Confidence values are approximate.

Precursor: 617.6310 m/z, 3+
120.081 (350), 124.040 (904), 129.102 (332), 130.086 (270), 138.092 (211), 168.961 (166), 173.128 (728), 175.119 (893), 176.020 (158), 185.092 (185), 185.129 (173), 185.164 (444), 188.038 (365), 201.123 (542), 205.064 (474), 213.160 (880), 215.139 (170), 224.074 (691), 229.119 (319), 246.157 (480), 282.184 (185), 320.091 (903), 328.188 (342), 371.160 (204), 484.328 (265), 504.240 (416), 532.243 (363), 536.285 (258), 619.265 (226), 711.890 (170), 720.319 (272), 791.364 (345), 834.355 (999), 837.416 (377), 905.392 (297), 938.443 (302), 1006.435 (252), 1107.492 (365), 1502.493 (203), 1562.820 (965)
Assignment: GM(ox)DIVIVTTANTDEEAR
Match confidence: 0.99
Modified residues: oxidation on M2
Elemental formula: C75H127N21O31S
Mass error: -0.9 ppm
Backbone bonds with an ion: 12 of 16
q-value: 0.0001
Protein's organism: Bacillus subtilis
Measured neutral mass: 1849.871 Da
Peak assignments: 834.355: y7; 320.091: b3; 175.119: y1; 246.157: y2; 205.064: b2; 504.240: y4; 1107.492: y10; 532.243: b5; 328.188: DIV internal; 905.392: y8; 720.319: y6; 1006.435: y9; 619.265: y5

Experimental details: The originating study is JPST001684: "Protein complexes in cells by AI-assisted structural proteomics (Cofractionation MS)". The sample originates from Bacillus subtilis subsp. subtilis str. 168. Conditions of this sample: strain: 168. Peptides were generated by digestion with trypsin. Acquired on Q Exactive.